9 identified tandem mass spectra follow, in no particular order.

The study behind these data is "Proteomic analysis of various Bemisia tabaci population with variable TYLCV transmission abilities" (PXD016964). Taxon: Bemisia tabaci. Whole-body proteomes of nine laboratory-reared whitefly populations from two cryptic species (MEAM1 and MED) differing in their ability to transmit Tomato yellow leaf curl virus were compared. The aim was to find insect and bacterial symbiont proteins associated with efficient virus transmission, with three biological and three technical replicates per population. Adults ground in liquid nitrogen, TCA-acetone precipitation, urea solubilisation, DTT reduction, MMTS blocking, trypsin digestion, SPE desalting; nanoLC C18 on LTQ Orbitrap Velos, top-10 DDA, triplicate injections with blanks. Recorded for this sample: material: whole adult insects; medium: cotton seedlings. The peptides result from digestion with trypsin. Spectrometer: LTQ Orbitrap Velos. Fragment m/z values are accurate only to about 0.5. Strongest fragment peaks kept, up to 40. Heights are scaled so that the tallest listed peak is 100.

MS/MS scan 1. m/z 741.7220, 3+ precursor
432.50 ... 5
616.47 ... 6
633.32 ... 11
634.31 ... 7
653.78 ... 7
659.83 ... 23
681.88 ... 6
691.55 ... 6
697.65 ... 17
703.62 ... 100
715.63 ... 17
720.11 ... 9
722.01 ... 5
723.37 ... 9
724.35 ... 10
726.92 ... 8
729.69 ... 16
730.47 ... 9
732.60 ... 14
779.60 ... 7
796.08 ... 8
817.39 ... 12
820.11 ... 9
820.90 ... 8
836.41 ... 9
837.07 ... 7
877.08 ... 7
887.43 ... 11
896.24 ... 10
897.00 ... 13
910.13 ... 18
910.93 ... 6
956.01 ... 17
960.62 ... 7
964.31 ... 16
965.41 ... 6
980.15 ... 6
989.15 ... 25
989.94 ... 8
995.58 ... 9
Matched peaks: y6 at 633.32, y8 at 817.39, y9 at 964.31, y13^2+ at 715.63, y14^2+ at 779.60, y15^2+ at 836.41, y16^2+ at 910.13, y17^2+ at 960.62, y18^2+ at 989.15, y18^3+ at 659.83, b14^2+ at 796.08, b16^2+ at 896.24, b18^2+ at 995.58, y18-18^2+ at 980.15, b16-18^2+ at 887.43, y19^3+ or b12^2+ at 703.62, y9 M+1 at 965.41
What it could be:
1. DMGTFNKRPVIFALSNPTSK (99%)
Modified residues: none
Calculated monoisotopic mass: 2222.1518 Da
Bond coverage: 11 of 19
Source protein: Malic enzyme (BEMITA_LOCUS8303, A0A9P0F2S2)
Organism: Bemisia tabaci

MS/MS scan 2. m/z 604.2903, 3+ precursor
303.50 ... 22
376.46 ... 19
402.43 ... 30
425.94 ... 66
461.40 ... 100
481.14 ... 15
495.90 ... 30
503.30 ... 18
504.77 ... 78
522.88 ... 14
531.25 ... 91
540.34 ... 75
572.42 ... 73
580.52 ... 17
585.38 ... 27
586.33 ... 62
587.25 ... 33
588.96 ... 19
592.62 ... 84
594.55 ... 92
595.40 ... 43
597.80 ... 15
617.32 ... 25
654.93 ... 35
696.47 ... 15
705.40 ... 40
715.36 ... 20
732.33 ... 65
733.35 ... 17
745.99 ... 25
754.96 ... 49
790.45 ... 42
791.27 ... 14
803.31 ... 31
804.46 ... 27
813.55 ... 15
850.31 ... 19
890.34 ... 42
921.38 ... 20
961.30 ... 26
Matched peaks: y5 at 503.30, y6 at 617.32, y7 at 732.33, y8 at 803.31, y9 at 890.34, y10 at 961.30, y10^2+ at 481.14, y13^2+ at 594.55, y16^2+ at 813.55, y17^3+ at 585.38, b7^2+ at 376.46, b8 at 850.31, b8^2+ at 425.94, b9 at 921.38, b9^2+ at 461.40, b10^2+ at 504.77, b11^2+ at 540.34, b12^2+ at 597.80, b13^2+ at 654.93, b14^2+ at 705.40, b15^2+ at 754.96, b16^2+ at 790.45, y7-17 at 715.36, b10-18^2+ at 495.90, b12-18^2+ at 588.96, b14-18^2+ at 696.47, b15-18^2+ at 745.99, y11^2+ or b11-18^2+ at 531.25, y7 M+1 at 733.35
What it could be:
1. GQHYHGAVASADNTVAGR (99%)
Modified residues: none
Calculated monoisotopic mass: 1809.8507 Da
Bond coverage: 13 of 17
Source protein: Cuticle protein (BEMITA_LOCUS11390, A0A9P0AK10)
Organism: Bemisia tabaci

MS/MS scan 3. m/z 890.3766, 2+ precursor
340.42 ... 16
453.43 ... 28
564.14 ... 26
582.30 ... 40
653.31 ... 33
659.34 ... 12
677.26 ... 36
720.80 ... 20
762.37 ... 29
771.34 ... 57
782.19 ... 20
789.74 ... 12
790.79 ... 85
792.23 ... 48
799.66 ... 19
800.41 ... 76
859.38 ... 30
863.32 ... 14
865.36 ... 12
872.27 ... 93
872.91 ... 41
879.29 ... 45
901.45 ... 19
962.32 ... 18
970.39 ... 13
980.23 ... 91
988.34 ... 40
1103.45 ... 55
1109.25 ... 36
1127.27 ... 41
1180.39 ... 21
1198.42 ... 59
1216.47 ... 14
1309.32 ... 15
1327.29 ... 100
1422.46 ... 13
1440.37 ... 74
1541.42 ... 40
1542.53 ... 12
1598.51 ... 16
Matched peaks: y4 at 453.43, y5 at 582.30, y6 at 653.31, y7 at 800.41, y8 at 901.45, y9 at 988.34, y10 at 1103.45, y11 at 1216.47, b5 at 564.14, b6 at 677.26, b7 at 792.23, b8 at 879.29, b9 at 980.23, b10 at 1127.27, b11 at 1198.42, b12 at 1327.29, b13 at 1440.37, b14 at 1541.42, b15 at 1598.51, y7-18 at 782.19, y9-18 at 970.39, b6-18 at 659.34, b9-18 at 962.32, b11-18 at 1180.39, b12-18 at 1309.32, b13-18 at 1422.46, b14 M+1 at 1542.53
What it could be:
1. AIC[Methylthio]DDLDSTFAELTGY (99%)
Modified residues: methylthio (MMTS) blocking on C3
Calculated monoisotopic mass: 1778.7379 Da
Bond coverage: 11 of 15
Source protein: Tropomyosin-1 (A0A7S5LK41)
Organism: Bemisia tabaci

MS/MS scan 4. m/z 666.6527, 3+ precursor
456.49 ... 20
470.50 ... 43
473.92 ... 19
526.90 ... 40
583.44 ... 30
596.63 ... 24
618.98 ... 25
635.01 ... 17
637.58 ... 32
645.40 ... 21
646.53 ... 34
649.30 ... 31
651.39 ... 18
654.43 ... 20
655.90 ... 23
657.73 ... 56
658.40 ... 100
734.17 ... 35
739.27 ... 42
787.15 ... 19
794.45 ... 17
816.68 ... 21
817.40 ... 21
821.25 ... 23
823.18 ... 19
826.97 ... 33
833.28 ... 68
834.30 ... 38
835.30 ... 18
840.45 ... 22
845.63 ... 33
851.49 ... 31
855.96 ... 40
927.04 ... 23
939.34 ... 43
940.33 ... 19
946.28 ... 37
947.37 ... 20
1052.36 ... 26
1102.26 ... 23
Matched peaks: y5 at 618.98, y6 at 734.17, y7 at 833.28, y8 at 946.28, y8^2+ at 473.92, y11^2+ at 637.58, b7 at 840.45, b8 at 939.34, b8^2+ at 470.50, b9 at 1052.36, b9^2+ at 526.90, b10^2+ at 583.44, b7-17 at 823.18, y7 M+1 at 834.30, b8 M+1 at 940.33, y8 M+1 at 947.37
What it could be:
1. QDRPVEDVIIVDC[Methylthio]GHEK (99%)
Modified residues: methylthio (MMTS) blocking on C13
Calculated monoisotopic mass: 1996.9346 Da
Bond coverage: 7 of 16

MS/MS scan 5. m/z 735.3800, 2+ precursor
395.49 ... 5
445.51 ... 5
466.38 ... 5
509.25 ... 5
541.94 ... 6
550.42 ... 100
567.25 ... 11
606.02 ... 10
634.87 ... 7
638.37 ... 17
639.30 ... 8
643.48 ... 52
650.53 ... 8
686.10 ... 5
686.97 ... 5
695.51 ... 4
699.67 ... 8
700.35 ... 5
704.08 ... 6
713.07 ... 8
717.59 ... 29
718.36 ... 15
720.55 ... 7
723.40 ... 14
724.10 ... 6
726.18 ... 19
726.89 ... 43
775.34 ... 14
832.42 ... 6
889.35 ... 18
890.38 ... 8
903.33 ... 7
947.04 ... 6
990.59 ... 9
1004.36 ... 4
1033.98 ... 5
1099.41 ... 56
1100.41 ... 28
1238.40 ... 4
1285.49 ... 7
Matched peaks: y4 at 466.38, y5 at 567.25, y6 at 638.37, y7 at 775.34, y8 at 889.35, y10 at 1099.41, y10^2+ at 550.42, y12 at 1285.49, y12^2+ at 643.48, b7 at 695.51, b8 at 832.42, b9 at 903.33, b10 at 1004.36, b12 at 1238.40, y11-18^2+ at 606.02, precursor-18^2+ at 726.18, y6 M+1 at 639.30, y8 M+1 at 890.38, y10 M+1 at 1100.41
What it could be:
1. AIGEPINHATAYGR (99%)
Modified residues: none
Calculated monoisotopic mass: 1468.7423 Da
Bond coverage: 8 of 13
Source protein: VOC domain-containing protein (BEMITA_LOCUS9311, A0A9P0AH41)
Organism: Bemisia tabaci

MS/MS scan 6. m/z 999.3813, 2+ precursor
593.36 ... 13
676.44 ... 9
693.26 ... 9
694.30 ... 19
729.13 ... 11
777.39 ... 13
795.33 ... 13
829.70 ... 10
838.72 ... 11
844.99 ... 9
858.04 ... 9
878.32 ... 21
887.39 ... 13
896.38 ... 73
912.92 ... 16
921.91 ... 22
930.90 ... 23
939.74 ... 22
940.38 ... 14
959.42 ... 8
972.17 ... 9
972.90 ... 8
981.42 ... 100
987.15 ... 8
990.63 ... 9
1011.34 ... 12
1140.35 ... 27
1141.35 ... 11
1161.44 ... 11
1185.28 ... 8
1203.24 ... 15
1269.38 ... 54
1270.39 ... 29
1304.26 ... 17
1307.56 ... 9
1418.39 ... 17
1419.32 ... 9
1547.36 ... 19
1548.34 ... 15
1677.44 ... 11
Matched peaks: y6 at 729.13, y7 at 858.04, y8 at 987.15, y10 at 1203.24, y11 at 1304.26, b5 at 593.36, b6 at 694.30, b7 at 795.33, b8 at 896.38, b9 at 1011.34, b10 at 1140.35, b11 at 1269.38, b12 at 1418.39, b13 at 1547.36, b14^2+ at 838.72, b16^2+ at 939.74, y10-18 at 1185.28, b7-18 at 777.39, b8-18 at 878.32, b10 M+1 at 1141.35, b11 M+1 at 1270.39, b12 M+1 at 1419.32, b13 M+1 at 1548.34
What it could be:
1. VQHDLTTTDEEC[Methylthio]EEDST (99%)
Modified residues: methylthio (MMTS) blocking on C12
Calculated monoisotopic mass: 1996.7514 Da
Bond coverage: 11 of 16
Source protein: Uncharacterized protein (BEMITA_LOCUS3698, A0A9P0A5B5)
Organism: Bemisia tabaci

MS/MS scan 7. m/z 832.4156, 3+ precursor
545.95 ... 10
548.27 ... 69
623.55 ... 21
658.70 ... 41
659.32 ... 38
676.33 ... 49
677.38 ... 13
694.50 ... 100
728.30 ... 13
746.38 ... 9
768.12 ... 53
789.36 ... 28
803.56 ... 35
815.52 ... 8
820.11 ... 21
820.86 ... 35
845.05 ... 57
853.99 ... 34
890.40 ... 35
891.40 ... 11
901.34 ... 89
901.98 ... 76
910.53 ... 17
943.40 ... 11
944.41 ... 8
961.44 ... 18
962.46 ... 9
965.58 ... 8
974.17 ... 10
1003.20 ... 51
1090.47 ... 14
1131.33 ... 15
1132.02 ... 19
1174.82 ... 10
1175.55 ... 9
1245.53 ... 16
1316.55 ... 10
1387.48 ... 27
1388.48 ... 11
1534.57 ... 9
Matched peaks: y5 at 548.27, y6 at 676.33, y7 at 789.36, y8 at 890.40, y9 at 961.44, b7 at 746.38, b11 at 1245.53, b11^2+ at 623.55, b12 at 1316.55, b12^2+ at 658.70, b13 at 1387.48, b13^2+ at 694.50, b14 at 1534.57, b14^2+ at 768.12, b15^2+ at 803.56, b16^2+ at 853.99, b17^2+ at 910.53, b19^2+ at 1003.20, b21^2+ at 1132.02, b22^2+ at 1174.82, y9-18 at 943.40, y10-18 at 1090.47, b7-18 at 728.30, b16-18^2+ at 845.05, b18-18^2+ at 965.58, y6 M+1 at 677.38, y8 M+1 at 891.40, y9 M+1 at 962.46, b13 M+1 at 1388.48
What it could be:
1. [Acetyl]-MTDAATLEKLEAAFATLQGQESK (98%)
Modified residues: acetylation on the N-terminus
Calculated monoisotopic mass: 2494.2261 Da
Bond coverage: 12 of 22

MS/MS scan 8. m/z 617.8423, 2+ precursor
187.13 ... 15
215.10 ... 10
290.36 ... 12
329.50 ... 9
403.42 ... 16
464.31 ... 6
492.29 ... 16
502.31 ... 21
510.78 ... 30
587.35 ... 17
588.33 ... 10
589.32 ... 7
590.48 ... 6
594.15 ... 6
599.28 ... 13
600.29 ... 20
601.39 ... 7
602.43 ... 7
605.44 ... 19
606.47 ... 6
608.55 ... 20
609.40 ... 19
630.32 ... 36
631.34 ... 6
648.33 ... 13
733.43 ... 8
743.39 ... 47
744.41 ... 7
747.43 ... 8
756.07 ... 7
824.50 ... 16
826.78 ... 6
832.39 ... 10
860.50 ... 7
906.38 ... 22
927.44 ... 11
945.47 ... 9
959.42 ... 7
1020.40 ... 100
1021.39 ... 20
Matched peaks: y3 at 403.42, y4 at 502.31, y5 at 630.32, y6 at 743.39, y7 at 906.38, y8 at 1020.40, y8^2+ at 510.78, b2 at 215.10, b4 at 492.29, b5 at 605.44, b6 at 733.43, b7 at 832.39, b8 at 945.47, b5-18 at 587.35, b8-18 at 927.44, a2 at 187.13, a4 at 464.31, b5 M+1 at 606.47, y5 M+1 at 631.34, y6 M+1 at 744.41, y8 M+1 at 1021.39
What it could be:
1. TINYLQVLDR (99%)
Modified residues: none
Calculated monoisotopic mass: 1233.6717 Da
Bond coverage: 7 of 9
Source protein: Midgut protein (A0A140X9L7)
Organism: Bemisia tabaci

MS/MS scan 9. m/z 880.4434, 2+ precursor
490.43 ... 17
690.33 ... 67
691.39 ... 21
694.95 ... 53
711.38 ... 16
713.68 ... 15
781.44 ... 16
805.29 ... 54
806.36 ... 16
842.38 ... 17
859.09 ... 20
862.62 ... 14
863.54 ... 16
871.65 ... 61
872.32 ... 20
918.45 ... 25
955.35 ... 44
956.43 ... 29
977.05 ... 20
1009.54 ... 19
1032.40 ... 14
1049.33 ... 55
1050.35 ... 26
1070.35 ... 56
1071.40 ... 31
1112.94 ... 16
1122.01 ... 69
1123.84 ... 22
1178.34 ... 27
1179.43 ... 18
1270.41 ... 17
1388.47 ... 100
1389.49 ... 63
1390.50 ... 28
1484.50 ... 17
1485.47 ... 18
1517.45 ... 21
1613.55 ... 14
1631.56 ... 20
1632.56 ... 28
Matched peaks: y6 at 690.33, y7 at 805.29, y8 at 918.45, y9 at 1049.33, y10 at 1178.34, y12 at 1388.47, y12^2+ at 694.95, y13 at 1517.45, y14 at 1631.56, b6 at 711.38, b7 at 842.38, b8 at 955.35, b9 at 1070.35, b11 at 1270.41, b13 at 1484.50, b14 at 1613.55, y9-17 at 1032.40, precursor-18^2+ at 871.65, y6 M+1 at 691.39, y7 M+1 at 806.36, b8 M+1 at 956.43, y9 M+1 at 1050.35, b9 M+1 at 1071.40, y10 M+1 at 1179.43, y12 M+1 at 1389.49, b13 M+1 at 1485.47
What it could be:
1. KNEPLEMLDAETIEK (99%)
Modified residues: none
Calculated monoisotopic mass: 1758.8710 Da
Bond coverage: 11 of 14
Source protein: Proteasome subunit alpha type-7-1 (BEMITA_LOCUS1735, A0A9N9ZYS4)
Organism: Bemisia tabaci